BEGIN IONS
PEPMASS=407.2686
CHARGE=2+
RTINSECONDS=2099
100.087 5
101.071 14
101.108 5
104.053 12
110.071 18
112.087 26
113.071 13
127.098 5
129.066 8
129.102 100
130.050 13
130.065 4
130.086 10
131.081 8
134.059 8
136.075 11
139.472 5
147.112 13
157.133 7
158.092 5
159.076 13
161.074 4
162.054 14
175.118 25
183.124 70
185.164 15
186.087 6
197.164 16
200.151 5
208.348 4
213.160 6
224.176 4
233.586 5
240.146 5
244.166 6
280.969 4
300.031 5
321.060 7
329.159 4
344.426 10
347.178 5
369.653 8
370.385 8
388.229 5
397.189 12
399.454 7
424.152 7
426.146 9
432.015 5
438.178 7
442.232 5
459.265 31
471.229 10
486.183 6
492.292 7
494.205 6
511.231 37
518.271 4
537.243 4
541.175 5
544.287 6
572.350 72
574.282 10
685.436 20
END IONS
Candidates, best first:
1. KLIAVNR (0.99)
Modified residues: none
Error: -0.7 ppm
Backbone bonds with an ion: 5 of 6
Protein match: Small ribosomal subunit protein uS5 (rpsE, P0A7W3)
Termini: one end was not made by the enzyme
Explained peaks:
mz,ion
175.12,y1+
388.23,y3+
459.27,y4+
572.35,y5+
685.44,y6+
158.09,y1-NH3+
224.18,b2-H2O+
101.11,a1+
112.09,immonium R-NH3

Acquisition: Experimental condition: material: cell-free expression reaction (PURE system); time: 16 h at 37 °C; extract: tryptic digest. Digestion of the proteins employed trypsin. The spectra were recorded on Q Exactive.